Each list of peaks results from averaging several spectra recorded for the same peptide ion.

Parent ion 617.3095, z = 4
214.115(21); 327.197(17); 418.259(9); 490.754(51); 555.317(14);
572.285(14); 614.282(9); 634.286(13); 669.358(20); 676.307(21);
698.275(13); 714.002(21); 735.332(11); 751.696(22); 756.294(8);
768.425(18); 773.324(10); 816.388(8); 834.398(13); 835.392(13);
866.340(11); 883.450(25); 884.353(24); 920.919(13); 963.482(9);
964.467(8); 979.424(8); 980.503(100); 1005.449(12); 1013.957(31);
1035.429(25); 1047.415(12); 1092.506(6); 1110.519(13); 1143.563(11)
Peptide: NVIIWGNHSSSQYPDVNHATVK
Probability: 0.99
Next best: none close
Mods: none
Calculated monoisotopic mass: 2465.2088 Da
Intensity explained: 75%
Bonds covered: 12 of 21
Protein: Malate dehydrogenase, cytoplasmic (Q08062)
Species: Zea mays
Residues the ladder does not order: N1-V2, G6-N7, H8-Q12, A19-K22
Peak labels: 214.115: b2; 327.197: b3; 418.259: y4; 490.754: y9(2+); 555.317: y5; 572.285: y10(2+); 614.282: y17(3+); 634.286: internal-PDVNHA; 669.358: y6; 676.307: y18(3+); 714.002: y19(3+); 735.332: b13-NH3(2+); 751.696: y20(3+); 768.425: y7; 835.392: y15(2+); 883.450: y8; 920.919: y17(2+); 963.482: y9-NH3; 980.503: y9; 1005.449: y18-NH3(2+); 1013.957: y18(2+); 1143.563: y10

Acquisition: The specimen is from Zea mays. Frag. method: CID.